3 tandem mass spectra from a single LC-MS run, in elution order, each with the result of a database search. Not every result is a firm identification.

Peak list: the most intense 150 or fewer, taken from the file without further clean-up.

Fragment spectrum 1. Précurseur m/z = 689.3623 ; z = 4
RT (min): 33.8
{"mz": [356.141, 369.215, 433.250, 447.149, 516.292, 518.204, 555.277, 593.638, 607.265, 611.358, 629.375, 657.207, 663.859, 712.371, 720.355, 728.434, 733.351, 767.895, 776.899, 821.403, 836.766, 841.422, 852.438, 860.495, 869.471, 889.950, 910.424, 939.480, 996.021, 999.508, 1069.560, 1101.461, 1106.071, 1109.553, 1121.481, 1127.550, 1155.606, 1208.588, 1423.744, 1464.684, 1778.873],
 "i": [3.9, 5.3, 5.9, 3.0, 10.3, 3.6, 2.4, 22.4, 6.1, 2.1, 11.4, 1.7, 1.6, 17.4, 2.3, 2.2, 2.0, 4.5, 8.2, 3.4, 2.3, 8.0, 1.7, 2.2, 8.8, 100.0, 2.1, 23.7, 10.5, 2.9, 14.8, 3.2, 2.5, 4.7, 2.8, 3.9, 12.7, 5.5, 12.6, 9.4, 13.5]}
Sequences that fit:
#1 TFPVTAFIVPEEPAKEEPAKEEPAK [high]
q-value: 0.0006
Order taken from the database: T1-V4, T5-A6, A14-K15, P18-K25
Fragment ions: 889.950 y16^2, 939.480 y17^2, 593.638 y16^3, 712.371 y13^2, 1069.560 y19^2, 1778.873 y16, 1155.606 y21^2, 1423.744 y13, 996.021 y18^2, 869.471 y8, 776.899 y14^2, 841.422 y15^2, 369.215 int(PVTA), 1109.553 y10-H2O, 767.895 y14-H2O^2, 1127.550 y10, 555.277 y5-H2O, 852.438 y8-NH3, 663.859 y12^2

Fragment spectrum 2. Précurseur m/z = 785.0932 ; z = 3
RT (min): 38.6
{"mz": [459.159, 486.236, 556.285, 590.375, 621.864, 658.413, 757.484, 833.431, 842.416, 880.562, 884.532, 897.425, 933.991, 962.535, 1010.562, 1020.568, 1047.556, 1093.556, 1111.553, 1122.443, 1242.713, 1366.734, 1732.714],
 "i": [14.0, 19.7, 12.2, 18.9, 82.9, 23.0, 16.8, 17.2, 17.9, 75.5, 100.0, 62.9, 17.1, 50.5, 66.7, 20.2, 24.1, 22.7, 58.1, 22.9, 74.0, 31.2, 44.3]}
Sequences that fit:
#1 HIGM(+15.99)IAGGSGITPM(+15.99)LQVIDAIVK [low]
Fragment ions: 621.864 y11^2, 1242.713 y11, 897.425 b10, 1111.553 b12, 1047.556 b12-CH4SO, 658.413 y6, 1093.556 b12-H2O, 486.236 int(PM(+15.99)LQ), 833.431 b10-CH4SO, 757.484 y7, 556.285 b12^2

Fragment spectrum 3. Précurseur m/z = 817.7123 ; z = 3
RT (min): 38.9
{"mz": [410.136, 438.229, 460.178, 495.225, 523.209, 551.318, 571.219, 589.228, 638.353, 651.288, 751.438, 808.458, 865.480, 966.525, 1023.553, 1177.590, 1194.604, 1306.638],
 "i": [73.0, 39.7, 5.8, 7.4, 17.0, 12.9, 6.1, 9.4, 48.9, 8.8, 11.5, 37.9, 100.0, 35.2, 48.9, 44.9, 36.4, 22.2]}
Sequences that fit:
#1 DFM(+15.99)IQGGDFTEGNGTGGISIYGAK [high]
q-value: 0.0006
Order taken from the database: D1-M3, I4-Q5, G6-E11, G12-N13, Y21-K24
Fragment ions: 865.480 y9, 410.136 b3, 638.353 y6, 1023.553 y11, 1177.590 y13-NH3, 438.229 y4, 808.458 y8, 1194.604 y13, 966.525 y10, 1306.638 y14-NH3, 551.318 y5, 751.438 y7, 651.288 b5

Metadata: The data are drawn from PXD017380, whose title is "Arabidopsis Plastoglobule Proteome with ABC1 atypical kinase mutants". Species sampled: Arabidopsis thaliana. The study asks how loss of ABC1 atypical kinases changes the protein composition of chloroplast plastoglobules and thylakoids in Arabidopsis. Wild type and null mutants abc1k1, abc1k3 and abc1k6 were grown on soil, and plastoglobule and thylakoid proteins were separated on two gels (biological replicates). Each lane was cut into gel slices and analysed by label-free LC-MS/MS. Conditions of this sample: strain: Col-0; time: 2.5 weeks growth; medium: soil, 16 hour photoperiod. The digesting enzyme was trypsin. The mass spectrometer was Q Exactive.